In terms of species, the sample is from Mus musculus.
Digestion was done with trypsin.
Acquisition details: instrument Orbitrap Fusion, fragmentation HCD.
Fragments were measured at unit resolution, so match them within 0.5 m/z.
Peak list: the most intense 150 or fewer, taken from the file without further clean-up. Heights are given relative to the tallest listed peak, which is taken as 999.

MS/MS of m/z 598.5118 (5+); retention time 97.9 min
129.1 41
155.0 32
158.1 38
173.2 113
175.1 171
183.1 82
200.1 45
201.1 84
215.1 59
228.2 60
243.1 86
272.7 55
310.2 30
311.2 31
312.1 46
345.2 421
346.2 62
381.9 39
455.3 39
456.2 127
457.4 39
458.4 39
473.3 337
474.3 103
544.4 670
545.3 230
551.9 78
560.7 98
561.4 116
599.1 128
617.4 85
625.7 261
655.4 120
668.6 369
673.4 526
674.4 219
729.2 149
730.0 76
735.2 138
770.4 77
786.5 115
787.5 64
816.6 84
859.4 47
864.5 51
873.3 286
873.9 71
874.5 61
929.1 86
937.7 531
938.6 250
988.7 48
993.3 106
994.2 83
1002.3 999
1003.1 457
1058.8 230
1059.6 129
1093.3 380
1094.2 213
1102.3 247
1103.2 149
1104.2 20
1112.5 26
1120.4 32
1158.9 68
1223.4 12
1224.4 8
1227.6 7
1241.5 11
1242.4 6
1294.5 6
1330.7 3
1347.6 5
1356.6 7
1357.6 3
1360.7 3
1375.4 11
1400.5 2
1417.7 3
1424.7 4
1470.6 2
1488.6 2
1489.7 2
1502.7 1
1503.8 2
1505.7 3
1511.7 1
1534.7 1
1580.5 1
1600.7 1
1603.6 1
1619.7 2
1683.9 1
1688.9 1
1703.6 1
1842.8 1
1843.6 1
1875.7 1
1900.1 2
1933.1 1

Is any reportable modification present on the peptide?
No reportable modification.

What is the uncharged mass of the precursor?
In daltons, 2987.523, from (m/z − 1.00728) × 5.

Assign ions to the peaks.
175.1	y1 +R
345.2	y3 +GI
173.2	y3^2
473.3	y4 +Q
544.4	y5 +A
272.7	y5^2
673.4	y6 +E
786.5	y7 +L
129.1	b2^2 +KK
381.9	b6^2
1120.4	b9 +END
560.7	b9^2
617.4	b10^2 +I
816.6	b13^2 +LRE
873.3	b14^2 +L
937.7	b15^2 +E
625.7	b15^3
1002.3	b16^2 +E
668.6	b16^3
1058.8	b17^2 +L
1102.3	b18^2 +S
1158.9	b19^2 +L
158.1	y1-NH3
455.3	y4-H2O
456.2	y4-NH3
655.4	y6-H2O
874.5	b7-NH3
1093.3	b18-H2O^2
735.2	b18^3 or y13-H2O^2
474.3	y4+i
545.3	y5+i
674.4	y6+i
787.5	y7+i

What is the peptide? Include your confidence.
KKQDFDENDILRELEELSLEAQGIR, 99%

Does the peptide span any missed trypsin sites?
Uncut after K1, K2 and R12; total 3.

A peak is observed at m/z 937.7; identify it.
The m/z 937.7 peak is b15^2, meaning the first 15 residues (KKQDFDENDILRELE), charge 2+.

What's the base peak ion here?
The ion b16^2 gives the peak at m/z 1002.3; it corresponds to the first 16 residues (KKQDFDENDILRELEE), charge 2+.